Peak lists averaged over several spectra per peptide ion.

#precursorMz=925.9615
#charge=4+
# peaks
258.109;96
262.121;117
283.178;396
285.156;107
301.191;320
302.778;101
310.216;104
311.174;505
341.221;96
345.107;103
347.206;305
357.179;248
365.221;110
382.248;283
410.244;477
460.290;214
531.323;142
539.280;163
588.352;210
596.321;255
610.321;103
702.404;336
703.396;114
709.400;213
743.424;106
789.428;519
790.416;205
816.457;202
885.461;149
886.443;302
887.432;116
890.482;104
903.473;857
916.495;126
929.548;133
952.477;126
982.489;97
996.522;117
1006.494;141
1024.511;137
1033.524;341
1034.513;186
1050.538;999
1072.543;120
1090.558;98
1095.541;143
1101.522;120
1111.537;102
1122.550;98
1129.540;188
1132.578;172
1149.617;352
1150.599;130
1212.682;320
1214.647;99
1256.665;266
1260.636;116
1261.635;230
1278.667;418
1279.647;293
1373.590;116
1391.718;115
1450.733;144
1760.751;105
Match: GGPVVWLSEADAKDLGIADNDWIEVFNSNGALTAR 99%
Mods: none
Formula: C164H250N44O54
Calculated mass: 3699.8169 Da
Bond coverage: 18 of 34
Species: Escherichia coli
Order taken from the database: G1-V4, S8-A10, A12-A18, D19-W22, T33-R35
Identified fragments: 1050.54 y10, 903.47 y9, 789.43 y8, 311.17 b4, 410.24 b5, 1278.67 y12, 283.18 a4, 1149.62 y11, 1033.52 y10-NH3, 702.40 y7, 347.21 y3, 886.44 y9-NH3, 382.25 a5, 596.32 b6, 357.18 int(GIAD), 1261.64 y12-NH3, 460.29 y4, 709.40 b7, 588.35 y6, 1034.51 y10-NH3 13C, 1132.58 y11-NH3, 885.46 y9-H2O, 531.32 y5, 952.48 y17-H2O^2, 996.52 b10, 262.12 int(FN), 887.43 y9-NH3 13C, 1260.64 y12-H2O, 1391.72 y13, 703.40 y7 13C, 890.48 b18^2, 345.11 int(DND), 1111.54 b11, 258.11 int(ADA)

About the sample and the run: The biological source of the sample is Escherichia coli. Precursor fragmentation: HCD.